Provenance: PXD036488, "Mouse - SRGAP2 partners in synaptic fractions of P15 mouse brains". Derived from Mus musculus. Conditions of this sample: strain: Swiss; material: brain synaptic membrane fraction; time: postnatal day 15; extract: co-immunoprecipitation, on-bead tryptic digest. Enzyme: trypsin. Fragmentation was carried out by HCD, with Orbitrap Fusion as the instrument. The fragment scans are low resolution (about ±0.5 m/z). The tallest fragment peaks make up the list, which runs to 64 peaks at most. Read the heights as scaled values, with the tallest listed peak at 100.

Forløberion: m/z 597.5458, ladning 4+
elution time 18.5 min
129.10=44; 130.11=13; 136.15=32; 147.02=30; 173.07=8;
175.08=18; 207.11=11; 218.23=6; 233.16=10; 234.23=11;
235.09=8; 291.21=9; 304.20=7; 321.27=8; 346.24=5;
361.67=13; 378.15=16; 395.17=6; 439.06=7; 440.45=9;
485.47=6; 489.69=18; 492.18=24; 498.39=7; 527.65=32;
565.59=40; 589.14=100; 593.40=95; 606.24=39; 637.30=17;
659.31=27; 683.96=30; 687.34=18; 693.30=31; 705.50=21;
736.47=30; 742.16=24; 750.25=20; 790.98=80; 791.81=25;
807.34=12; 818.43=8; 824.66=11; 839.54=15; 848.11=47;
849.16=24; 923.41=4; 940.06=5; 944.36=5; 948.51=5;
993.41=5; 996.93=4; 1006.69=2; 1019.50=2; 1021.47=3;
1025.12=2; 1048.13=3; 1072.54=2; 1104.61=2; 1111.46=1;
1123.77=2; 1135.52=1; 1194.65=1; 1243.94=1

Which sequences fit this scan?
YAMRDLVHRLPGGNNSNNSGSK
Probability: 99%

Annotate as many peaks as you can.
y1-H2O (129.10) | imm. Y (136.15) | y1 (147.02) | a2 (207.11) | y2 (234.23) | y3 (291.21) | y4 (378.15) | y10++ or b13+++ (489.69) | y5 (492.18) | b14+++ (527.65) | b15+++ (565.59) | y6 (606.24) | b5 (637.30) | y7 (693.30) | b12++ (705.50) | b6 (750.25) | b14++ (790.98) | y8 (807.34) | b15++ (848.11) | b17++ (948.51)

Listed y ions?
y1, y2, y3, y4, y5, y6, y7 and y8.